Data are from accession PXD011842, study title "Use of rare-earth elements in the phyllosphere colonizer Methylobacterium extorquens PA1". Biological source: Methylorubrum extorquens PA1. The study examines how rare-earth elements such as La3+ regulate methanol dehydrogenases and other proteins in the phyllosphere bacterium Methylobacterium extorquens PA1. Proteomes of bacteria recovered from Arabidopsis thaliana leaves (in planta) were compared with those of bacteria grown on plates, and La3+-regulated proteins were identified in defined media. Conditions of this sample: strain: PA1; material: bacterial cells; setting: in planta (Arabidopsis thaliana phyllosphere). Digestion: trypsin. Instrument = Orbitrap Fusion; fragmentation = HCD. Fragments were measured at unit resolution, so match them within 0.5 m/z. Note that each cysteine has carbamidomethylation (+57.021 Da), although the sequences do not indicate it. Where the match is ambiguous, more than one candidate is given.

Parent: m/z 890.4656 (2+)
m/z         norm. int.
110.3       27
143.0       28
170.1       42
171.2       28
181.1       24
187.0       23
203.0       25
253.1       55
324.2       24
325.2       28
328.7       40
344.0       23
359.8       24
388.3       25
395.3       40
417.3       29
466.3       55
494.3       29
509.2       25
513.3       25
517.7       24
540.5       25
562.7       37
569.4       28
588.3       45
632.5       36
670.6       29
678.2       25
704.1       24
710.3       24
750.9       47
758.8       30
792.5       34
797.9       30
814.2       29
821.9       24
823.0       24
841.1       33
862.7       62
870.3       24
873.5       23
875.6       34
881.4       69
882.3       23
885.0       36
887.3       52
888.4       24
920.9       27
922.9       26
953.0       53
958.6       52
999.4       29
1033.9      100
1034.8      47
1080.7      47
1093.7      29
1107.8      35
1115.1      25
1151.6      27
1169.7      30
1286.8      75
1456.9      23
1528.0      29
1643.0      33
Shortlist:
#1 HDAAVTNLAEGLAELGAK: 0.99
Chemical formula: C76H126N22O27
Theoretical neutral mass: 1778.9163 Da
Precursor error: +0.2 ppm
Species: Methylorubrum extorquens
Observed mass: 1778.917 Da
Fragment matches: 388.3 -> y4; 588.3 -> y6; 758.8 -> y8; 887.3 -> y9; 958.6 -> y10; 1286.8 -> y13; 1456.9 -> y15; 1528.0 -> y16; 1643.0 -> y17; 821.9 -> y17(2+); 253.1 -> b2; 324.2 -> b3; 395.3 -> b4; 494.3 -> b5; 540.5 -> b11(2+); 632.5 -> b13(2+); 875.6 -> b9-18; 466.3 -> a5; 881.4 -> precursor-18(2+); 888.4 -> y9 M+1